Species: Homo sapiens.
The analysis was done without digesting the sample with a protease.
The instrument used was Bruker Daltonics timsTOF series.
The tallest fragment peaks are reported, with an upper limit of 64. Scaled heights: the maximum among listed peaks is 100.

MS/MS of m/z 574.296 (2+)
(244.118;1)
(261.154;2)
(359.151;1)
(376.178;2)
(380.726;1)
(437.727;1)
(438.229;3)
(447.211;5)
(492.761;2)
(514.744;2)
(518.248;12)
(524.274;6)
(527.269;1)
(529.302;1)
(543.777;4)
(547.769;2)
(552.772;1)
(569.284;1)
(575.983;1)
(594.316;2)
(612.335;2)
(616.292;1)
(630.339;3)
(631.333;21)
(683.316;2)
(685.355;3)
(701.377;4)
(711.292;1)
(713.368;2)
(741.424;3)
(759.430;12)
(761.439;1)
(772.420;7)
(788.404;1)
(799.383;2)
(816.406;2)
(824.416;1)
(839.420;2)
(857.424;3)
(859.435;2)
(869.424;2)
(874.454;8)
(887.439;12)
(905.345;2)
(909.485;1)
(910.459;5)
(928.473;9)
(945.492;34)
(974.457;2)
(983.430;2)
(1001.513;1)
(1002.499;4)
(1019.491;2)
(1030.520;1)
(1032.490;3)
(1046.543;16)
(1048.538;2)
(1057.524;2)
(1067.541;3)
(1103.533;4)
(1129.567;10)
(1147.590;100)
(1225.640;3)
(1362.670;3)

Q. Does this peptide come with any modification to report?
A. Modifications to report: none.

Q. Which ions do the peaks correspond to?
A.
y2: 261.154
y3: 376.178
y4: 447.211
y5: 518.248
y6: 631.333
y7: 759.430
y8: 874.454
y8^2: 437.727
y9: 945.492
y10: 1046.543
b6: 630.339
b7: 701.377
b8: 772.420
b9: 887.439
y3-NH3: 359.151
y7-H2O: 741.424
y8-NH3: 857.424
y9-NH3: 928.473
b6-H2O: 612.335
b9-H2O: 869.424
a9: 859.435
parent: 1147.590

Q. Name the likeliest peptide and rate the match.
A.
  TTADKIAADNK, firm